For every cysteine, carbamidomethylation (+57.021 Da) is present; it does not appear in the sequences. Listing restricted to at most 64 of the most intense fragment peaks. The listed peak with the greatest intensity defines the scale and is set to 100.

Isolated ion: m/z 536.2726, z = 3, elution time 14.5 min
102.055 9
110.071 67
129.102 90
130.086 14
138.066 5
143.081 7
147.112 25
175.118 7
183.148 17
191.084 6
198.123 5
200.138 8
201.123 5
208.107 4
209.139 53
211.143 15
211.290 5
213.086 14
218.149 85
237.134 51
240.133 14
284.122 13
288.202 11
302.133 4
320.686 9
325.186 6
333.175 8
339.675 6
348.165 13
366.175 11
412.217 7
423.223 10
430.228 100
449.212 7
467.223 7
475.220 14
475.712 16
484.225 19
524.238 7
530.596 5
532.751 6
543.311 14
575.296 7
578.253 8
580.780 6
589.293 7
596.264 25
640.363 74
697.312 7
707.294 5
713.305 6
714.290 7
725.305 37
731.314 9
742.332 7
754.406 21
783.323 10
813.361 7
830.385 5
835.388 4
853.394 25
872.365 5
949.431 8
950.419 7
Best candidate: HVETEEKNPLPDAK
Confidence: 99%
Formula: C69H111N19O25
Calculated mass: 1605.7999 Da
Precursor error: -2.4 ppm
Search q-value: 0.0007
Protein match: Microtubule-associated protein futsch-like (LOC116298974, A0A6P8ICI1)
Position in protein: 326-339
Observed mass: 1605.796 Da
Stretches of unproven order: H1-V2
Explained peaks: 102.055 (Imm-E), 110.071 (Imm-H), 129.102 (y1-H2O+), 130.086 (y1-NH3+), 147.112 (y1+), 183.148 (int PL-CO), 200.138 (y2-H2O+), 201.123 (y2-NH3+), 209.139 (a2+), 211.143 (int PL), 213.086 (int PD), 218.149 (y2+), 237.134 (b2+), 284.122 (int PDA), 320.686 (y6++), 325.186 (int NPL), 333.175 (y3+), 348.165 (b3-H2O+), 366.175 (b3+), 412.217 (y4-H2O+), 423.223 (int PLPD), 430.228 (y4+), 449.212 (b4-H2O+), 467.223 (b4+), 475.220 (b8-H2O++), 475.712 (b8-NH3++), 484.225 (b8++), 524.238 (b9-NH3++), 530.596 (precursor-NH3+++), 532.751 (b9++), 543.311 (y5+), 578.253 (b5-H2O+), 580.780 (b10-NH3++), 589.293 (b10++), 596.264 (b5+), 640.363 (y6+), 697.312 (a6+), 707.294 (b6-H2O+), 725.305 (b6+), 754.406 (y7+), 835.388 (b7-H2O+), 853.394 (b7+), 949.431 (b8-H2O+), 950.419 (b8-NH3+)

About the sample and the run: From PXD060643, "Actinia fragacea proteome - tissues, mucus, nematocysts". The sample was obtained from Actinia fragacea. Sample details: extract: SDT buffer protein extract, trypsin digest. Proteolytic enzyme: trypsin. MS instrument: Q Exactive HF | fragmentation: HCD.